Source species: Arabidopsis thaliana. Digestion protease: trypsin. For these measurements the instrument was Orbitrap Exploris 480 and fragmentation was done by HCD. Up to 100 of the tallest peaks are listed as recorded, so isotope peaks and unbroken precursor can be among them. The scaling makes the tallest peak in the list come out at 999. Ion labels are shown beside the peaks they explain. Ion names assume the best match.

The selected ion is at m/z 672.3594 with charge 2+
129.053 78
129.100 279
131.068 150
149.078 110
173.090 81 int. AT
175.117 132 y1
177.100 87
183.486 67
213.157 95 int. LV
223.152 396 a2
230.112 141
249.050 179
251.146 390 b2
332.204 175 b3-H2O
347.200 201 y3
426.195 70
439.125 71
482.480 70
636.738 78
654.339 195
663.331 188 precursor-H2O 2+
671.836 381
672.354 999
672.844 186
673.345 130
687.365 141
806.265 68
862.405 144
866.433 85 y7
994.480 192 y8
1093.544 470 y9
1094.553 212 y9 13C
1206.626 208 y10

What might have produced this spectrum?
HLVQQYLDATR
Match confidence: confident, 99%

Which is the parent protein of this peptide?
NADH dehydrogenase [ubiquinone] 1 beta subcomplex subunit 10-A (At1g49140, Q9M9B4), residues 72 to 82; number of other genes with the same peptide: 1.

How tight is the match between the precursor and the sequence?
Theoretical m/z 672.3570; mass error +3.6 ppm.

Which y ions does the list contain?
y1, y3, y7, y8, y9 and y10.

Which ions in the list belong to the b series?
b2.